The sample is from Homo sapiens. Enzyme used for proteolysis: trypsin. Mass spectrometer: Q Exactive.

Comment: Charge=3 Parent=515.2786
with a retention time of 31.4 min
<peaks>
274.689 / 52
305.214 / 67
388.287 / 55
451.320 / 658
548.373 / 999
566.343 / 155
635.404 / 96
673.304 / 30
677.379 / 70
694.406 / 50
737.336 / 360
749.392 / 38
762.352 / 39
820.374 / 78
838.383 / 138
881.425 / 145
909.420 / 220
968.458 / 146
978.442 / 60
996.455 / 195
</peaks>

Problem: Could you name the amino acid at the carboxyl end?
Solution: K (lysine).

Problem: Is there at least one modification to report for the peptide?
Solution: Yes, it bears a TMTpro tag on K11.

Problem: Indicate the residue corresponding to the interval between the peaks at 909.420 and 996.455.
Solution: The gap comes to 87.035. The residue that fits is serine (S), residue mass 87.032.

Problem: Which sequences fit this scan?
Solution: FFRNGDTASPK(tmtpro)
Confidence: almost certain

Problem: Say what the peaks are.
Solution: y2²⁺ 274.689, intact tag 305.214, y1 451.320, y2 548.373, y3 635.404, b6 737.336, b7-H2O 820.374, b7 838.383, a8 881.425, b8 909.420, a9 968.458, b9-H2O 978.442, b9 996.455

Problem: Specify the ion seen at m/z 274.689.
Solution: The peak at m/z 274.689 is y2²⁺: the last 2 residues (PK), charge 2+.